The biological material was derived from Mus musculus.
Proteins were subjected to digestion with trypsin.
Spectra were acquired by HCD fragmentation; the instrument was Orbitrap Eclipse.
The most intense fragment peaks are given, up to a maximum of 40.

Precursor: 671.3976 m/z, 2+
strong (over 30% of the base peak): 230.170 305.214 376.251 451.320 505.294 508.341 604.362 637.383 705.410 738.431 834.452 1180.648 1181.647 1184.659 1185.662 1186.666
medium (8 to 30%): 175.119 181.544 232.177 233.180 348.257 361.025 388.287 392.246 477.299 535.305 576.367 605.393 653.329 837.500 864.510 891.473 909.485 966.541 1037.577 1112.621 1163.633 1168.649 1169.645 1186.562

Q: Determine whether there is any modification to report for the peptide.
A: Modified: yes (a TMTpro tag on the N-terminus and a TMTpro tag on K7).

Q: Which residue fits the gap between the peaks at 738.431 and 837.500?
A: The peaks are 99.069 apart, matching valine (V) with residue mass 99.068.

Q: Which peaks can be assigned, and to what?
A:
305.214: tag ion
348.257: a1
376.251: b1
451.320: y1
477.299: a2
505.294: b2
508.341: y2
576.367: a3
604.362: b3
637.383: y3
705.410: b4
738.431: y4
834.452: b5
837.500: y5
891.473: b6
966.541: y6

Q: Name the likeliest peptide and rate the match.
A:
- [+304.2071]-AEVTEGK[+304.2071] - very strong, 99%